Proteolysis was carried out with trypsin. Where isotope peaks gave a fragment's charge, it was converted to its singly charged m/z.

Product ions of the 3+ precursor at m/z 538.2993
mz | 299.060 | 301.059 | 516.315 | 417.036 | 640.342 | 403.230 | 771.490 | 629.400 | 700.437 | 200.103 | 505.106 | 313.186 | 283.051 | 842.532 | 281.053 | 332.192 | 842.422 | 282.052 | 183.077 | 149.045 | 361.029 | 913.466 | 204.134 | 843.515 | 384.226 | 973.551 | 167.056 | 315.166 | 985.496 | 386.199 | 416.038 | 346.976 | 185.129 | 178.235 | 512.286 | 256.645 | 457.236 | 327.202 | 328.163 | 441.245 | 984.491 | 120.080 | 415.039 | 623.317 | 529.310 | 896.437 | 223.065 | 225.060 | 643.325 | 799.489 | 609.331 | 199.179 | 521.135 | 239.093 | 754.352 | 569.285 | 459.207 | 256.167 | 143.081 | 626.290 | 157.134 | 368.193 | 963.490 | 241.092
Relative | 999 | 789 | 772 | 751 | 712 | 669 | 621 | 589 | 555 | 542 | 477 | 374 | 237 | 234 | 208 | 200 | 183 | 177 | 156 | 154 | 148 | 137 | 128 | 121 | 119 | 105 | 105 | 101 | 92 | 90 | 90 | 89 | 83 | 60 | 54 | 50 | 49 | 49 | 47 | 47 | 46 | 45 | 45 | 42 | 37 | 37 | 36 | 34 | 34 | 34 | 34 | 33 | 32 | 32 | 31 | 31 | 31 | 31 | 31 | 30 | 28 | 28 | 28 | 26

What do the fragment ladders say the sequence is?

The neutral mass calculated from the precursor m/z 538.2993 and charge 3+ is 1611.876 Da.

The y ladder begins at 19.018 (water plus a proton) and is read from the C-terminus:
y2 204.134: +185.116 = perhaps G + K (order unknown)
y3 332.192: +128.058 = Q
y4 403.230: +71.038 = A
y5 516.315: +113.085 = L/I
y6 629.400: +113.085 = L/I
y7 700.437: +71.037 = A
y? 973.551: +273.114 = perhaps C(+57.02) + L/I, or S + W (order unknown)
From the last y ion to the intact peptide (MH+): 639.33 = a gap, left open

From the N-terminus, the b series, with one proton (1.007) as its origin:
b2 200.103: +199.096 = perhaps A + Q (order unknown)
b3 313.186: +113.083 = L/I
b4 384.226: +71.040 = A
b5 512.286: +128.060 = Q
b6 640.342: +128.056 = Q
b8 842.422: +202.080 = perhaps A + M, or T + T (order unknown)
b9 913.466: +71.044 = A
b10 984.491: +71.025 = A

What the steps support is [199.096 Da]LAQQ[202.080 Da]AALLAQ[185.116 Da]; they leave the rest open. Any L could be I.

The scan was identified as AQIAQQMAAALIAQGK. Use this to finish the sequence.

AQ accounts for the 199.096 gap (calc. 199.096).
MA accounts for the 202.080 gap (calc. 202.078).
GK accounts for the 185.116 gap (calc. 185.116).
The peptide's calculated mass is 1611.877 Da.

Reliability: 0.99
Peak annotations:
- 516.315: y5
- 640.342: b6
- 403.230: y4
- 629.400: y6
- 700.437: y7
- 200.103: b2
- 313.186: b3
- 332.192: y3
- 842.422: b8
- 183.077: b2-NH3
- 913.466: b9
- 204.134: y2
- 384.226: b4
- 973.551: y10
- 315.166: y3-NH3
- 386.199: y4-NH3
- 185.129: int(IA)
- 512.286: b5
- 327.202: int(AAAL)
- 328.163: int(AQQ)
- 441.245: int(QIAQ)
- 984.491: b10
- 623.317: b6-NH3
- 896.437: b9-NH3
- 754.352: b7-NH3
- 256.167: int(AAL)
- 143.081: int(AA)
- 157.134: int(IA-CO)